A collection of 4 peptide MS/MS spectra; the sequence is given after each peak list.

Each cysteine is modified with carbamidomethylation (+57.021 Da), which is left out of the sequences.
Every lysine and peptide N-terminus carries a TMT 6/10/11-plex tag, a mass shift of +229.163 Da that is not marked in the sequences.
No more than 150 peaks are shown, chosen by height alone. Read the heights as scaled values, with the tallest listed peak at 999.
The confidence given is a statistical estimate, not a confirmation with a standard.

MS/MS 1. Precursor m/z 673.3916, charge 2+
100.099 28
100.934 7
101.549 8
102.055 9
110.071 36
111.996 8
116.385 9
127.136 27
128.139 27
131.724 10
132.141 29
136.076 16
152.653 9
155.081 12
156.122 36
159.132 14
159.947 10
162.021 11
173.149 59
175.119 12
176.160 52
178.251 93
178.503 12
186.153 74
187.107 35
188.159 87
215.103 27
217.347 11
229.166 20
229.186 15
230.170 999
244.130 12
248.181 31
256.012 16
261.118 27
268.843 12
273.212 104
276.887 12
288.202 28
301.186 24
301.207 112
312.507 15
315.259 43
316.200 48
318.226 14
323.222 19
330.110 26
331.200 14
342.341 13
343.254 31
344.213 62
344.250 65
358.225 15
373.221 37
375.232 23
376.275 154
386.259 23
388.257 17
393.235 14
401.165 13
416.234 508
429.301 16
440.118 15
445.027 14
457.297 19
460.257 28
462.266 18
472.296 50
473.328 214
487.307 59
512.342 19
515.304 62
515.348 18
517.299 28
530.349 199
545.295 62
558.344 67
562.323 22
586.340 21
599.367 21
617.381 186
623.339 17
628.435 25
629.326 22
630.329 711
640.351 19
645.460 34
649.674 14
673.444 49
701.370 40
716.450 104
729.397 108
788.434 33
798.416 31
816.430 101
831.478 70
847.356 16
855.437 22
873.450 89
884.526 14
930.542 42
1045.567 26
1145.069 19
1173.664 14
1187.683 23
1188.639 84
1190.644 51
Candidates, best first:
1. ADVDVSGPK (99%)
Ions assigned:
127.136,reporter
128.139,reporter
155.081,internal GP
187.107,internal VS
215.103,internal DV
230.170,tag ion
244.130,internal VSG
273.212,a1
301.207,b1
376.275,y1
416.234,b2
473.328,y2
487.307,a3
512.342,y3-H2O
515.304,b3
530.349,y3
599.367,y4-H2O
617.381,y4
630.329,b4
716.450,y5
729.397,b5
788.434,a6
798.416,b6-H2O
816.430,b6
831.478,y6
855.437,b7-H2O
873.450,b7
930.542,y7
1045.567,y8

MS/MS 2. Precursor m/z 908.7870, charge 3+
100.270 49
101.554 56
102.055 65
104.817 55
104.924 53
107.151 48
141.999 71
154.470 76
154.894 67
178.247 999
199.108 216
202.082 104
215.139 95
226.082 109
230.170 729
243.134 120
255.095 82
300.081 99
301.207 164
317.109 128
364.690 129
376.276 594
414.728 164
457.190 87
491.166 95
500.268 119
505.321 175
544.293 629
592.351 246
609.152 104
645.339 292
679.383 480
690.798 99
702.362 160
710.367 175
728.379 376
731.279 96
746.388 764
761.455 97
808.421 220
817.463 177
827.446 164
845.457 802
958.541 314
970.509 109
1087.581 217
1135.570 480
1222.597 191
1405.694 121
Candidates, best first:
1. AAGDTTVIENSDVSPETESSEK (99%)
Ions assigned:
102.055,imm. E
202.082,internal NS
215.139,internal IE-CO
230.170,tag ion
243.134,internal IE
301.207,b1
317.109,internal NSD
376.276,y1
457.190,internal PETE
505.321,y2
544.293,b4
592.351,y3
645.339,b5
679.383,y4
728.379,b6-H2O
746.388,b6
808.421,y5
817.463,a7
827.446,b7-H2O
845.457,b7
958.541,b8
1087.581,b9
1135.570,y8
1222.597,y9

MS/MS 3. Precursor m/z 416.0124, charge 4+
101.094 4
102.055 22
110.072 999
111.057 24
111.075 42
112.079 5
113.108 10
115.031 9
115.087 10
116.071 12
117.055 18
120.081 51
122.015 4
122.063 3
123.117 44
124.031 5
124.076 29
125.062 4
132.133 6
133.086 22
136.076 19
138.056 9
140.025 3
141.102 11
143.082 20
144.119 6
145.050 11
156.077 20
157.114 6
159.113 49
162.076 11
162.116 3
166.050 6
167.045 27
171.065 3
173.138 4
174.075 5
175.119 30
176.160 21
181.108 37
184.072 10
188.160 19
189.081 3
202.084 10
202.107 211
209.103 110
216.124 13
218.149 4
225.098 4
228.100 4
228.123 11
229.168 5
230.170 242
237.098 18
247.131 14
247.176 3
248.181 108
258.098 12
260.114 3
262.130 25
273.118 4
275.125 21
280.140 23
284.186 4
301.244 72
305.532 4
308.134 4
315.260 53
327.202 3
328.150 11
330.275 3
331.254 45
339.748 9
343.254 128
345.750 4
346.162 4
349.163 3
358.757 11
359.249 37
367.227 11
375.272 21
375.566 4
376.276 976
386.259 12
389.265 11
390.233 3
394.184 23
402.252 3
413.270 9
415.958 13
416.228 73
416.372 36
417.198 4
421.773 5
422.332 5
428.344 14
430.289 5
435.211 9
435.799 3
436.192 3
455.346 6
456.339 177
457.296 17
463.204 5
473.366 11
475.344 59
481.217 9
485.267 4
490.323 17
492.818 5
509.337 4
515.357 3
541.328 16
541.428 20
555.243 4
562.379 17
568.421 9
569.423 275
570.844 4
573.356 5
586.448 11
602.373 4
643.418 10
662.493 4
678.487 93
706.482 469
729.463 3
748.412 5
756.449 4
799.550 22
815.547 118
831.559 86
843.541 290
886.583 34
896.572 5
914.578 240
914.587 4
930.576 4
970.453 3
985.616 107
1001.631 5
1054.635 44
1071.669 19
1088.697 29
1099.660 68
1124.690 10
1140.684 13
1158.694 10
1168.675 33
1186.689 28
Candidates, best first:
1. ILLHHAANSVK (99%)
Ions assigned:
110.072,imm. H
111.075,imm. H+i
112.079,imm. H+2i
115.087,internal AA-CO
143.082,internal AA
181.108,internal HA-CO
184.072,internal NS-H2O
202.084,internal NS
209.103,internal HA
230.170,tag ion
247.131,internal HH-CO
273.118,internal ANS
275.125,internal HH
280.140,internal HAA
305.532,b6(3+)
315.260,a1
343.254,b1
346.162,internal HHA
359.249,y1-NH3
367.227,b8(3+)
376.276,y1
394.184,internal HAAN
413.270,b5-H2O(2+)
417.198,internal HHAA
428.344,a2
456.339,b2
475.344,y2
541.328,b8-H2O(2+)
541.428,a3
562.379,y3
569.423,b3
678.487,a4
706.482,b4
815.547,a5
843.541,b5
886.583,a6
896.572,b6-H2O
914.578,b6
985.616,b7
1071.669,a8
1099.660,b8
1158.694,a9
1168.675,b9-H2O
1186.689,b9

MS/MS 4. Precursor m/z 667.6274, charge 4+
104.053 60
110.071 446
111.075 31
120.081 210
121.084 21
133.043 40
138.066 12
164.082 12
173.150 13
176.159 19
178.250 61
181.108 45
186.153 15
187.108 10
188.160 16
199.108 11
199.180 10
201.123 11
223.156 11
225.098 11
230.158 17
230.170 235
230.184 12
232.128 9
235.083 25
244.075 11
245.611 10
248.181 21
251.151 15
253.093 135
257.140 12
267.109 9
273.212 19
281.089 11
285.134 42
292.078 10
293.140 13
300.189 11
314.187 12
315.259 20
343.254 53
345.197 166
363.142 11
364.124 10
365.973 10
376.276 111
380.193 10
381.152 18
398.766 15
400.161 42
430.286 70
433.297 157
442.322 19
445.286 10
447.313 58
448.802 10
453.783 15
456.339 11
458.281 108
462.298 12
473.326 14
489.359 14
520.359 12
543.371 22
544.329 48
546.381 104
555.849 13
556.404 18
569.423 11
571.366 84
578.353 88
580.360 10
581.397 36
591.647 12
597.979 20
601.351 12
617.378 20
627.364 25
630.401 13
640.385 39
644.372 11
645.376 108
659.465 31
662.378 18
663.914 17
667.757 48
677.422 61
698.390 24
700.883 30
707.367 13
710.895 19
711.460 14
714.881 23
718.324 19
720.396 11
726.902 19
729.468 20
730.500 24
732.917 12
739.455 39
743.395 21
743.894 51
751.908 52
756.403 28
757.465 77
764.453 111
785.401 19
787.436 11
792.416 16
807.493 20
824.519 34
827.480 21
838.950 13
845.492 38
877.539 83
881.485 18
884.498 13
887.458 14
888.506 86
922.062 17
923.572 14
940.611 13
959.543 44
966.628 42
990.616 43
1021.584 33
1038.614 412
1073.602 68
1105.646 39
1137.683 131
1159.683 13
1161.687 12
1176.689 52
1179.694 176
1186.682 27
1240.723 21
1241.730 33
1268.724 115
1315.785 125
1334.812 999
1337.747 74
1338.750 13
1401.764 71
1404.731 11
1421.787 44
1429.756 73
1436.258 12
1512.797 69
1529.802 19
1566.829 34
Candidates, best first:
1. LSNTLSLDIHENHSFALLGK (99%)
Ions assigned:
110.071,imm. H
111.075,imm. H+i
120.081,imm. F
121.084,imm. F+i
230.170,tag ion
315.259,a1
343.254,b1
363.142,internal HEN-H2O
376.276,y1
380.193,internal IHE
381.152,internal HEN
430.286,b2
433.297,y2
544.329,b3
546.381,y3
617.378,a4
627.364,b4-H2O
645.376,b4
659.465,y4
662.378,b10(2+)
726.902,b11(2+)
730.500,y5
827.480,b6-H2O
845.492,b6
887.458,b14-NH3(2+)
1073.602,b8
1186.682,b9
1566.829,b12

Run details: The specimen is from Homo sapiens. Secretomes dried, processed by SP3, digested with trypsin/LysC, TMT-labelled, pooled, high-pH reversed-phase fractionated into 8 fractions; nanoLC C18 50 cm, DDA on Q Exactive Plus or Orbitrap Fusion Lumos. Cleavage enzyme: trypsin.